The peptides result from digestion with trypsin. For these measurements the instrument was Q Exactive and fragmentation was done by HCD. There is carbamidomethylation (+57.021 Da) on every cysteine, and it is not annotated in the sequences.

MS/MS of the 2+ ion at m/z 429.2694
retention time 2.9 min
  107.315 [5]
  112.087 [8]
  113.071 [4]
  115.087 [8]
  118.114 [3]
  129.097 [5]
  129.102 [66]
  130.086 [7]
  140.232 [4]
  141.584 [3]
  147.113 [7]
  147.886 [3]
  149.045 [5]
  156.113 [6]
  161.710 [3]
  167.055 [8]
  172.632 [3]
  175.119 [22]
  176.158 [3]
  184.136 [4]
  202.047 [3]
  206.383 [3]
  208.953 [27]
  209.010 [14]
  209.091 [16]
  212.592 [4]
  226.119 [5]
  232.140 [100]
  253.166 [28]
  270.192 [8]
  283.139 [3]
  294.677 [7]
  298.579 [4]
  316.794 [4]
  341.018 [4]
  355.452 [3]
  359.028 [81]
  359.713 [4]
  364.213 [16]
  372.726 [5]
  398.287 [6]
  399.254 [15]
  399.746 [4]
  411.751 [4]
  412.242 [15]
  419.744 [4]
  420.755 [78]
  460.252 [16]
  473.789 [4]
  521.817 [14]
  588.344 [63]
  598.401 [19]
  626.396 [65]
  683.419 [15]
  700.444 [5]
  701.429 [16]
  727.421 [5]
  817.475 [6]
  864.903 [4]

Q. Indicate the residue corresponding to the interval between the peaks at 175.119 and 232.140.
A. The two peaks differ by 57.021; this matches glycine (G), residue mass 57.021.

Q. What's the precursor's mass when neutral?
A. By the relation M = (m/z − 1.00728) × 2, M is 856.524 Da.

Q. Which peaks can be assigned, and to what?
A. 175.119 (y1); 232.140 (y2); 460.252 (y4); 588.344 (y5); 294.677 (y5(2+)); 372.726 (y6(2+)); 270.192 (b2); 398.287 (b3); 626.396 (b5); 683.419 (b6); 727.421 (y6-NH3); 364.213 (y6-NH3(2+)); 253.166 (b2-NH3); 598.401 (a5); 420.755 (p-NH3(2+)); 112.087 (Imm-R-NH3)

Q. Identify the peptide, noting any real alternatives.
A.
1) LRKVEGR: fairly confident